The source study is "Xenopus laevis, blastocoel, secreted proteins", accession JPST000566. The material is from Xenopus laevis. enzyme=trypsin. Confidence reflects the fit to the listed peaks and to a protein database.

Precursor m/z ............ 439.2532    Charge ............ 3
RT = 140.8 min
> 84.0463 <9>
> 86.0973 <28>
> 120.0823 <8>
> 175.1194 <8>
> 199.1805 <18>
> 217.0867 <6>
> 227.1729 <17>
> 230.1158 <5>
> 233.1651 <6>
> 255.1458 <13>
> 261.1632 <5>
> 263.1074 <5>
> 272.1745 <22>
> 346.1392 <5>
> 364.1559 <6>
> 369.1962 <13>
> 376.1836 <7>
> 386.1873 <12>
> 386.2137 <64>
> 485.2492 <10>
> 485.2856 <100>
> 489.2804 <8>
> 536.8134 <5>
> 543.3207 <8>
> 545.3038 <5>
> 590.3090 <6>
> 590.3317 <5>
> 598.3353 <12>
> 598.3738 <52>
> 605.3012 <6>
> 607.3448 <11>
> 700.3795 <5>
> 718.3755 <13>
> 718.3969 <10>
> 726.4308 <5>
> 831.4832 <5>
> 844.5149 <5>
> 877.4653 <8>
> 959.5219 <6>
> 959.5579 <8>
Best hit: ILFDTQLVNPR [99%]
Formula: C60H98N16O17
Calculated mass: 1314.7296 Da
Mass error: +6.2 ppm
Backbone bonds with an ion: 8 of 10
Fragment annotation: 175.1194 -> y1; 272.1745 -> y2; 386.2137 -> y3; 485.2856 -> y4; 598.3738 -> y5; 726.4308 -> y6; 545.3038 -> y9++; 227.1729 -> b2; 489.2804 -> b4; 590.3090 -> b5; 718.3755 -> b6; 831.4832 -> b7; 255.1458 -> y2-NH3; 369.1962 -> y3-NH3; 700.3795 -> b6-H2O; 199.1805 -> a2; 217.0867 -> internal DT; 230.1158 -> internal TQ; 233.1651 -> internal LF-CO; 261.1632 -> internal LF; 263.1074 -> internal FD; 346.1392 -> internal FDT-H2O; 364.1559 -> internal FDT; 376.1836 -> internal LFD; 84.0463 -> immonium Q-NH3; 86.0973 -> immonium L/I; 120.0823 -> immonium F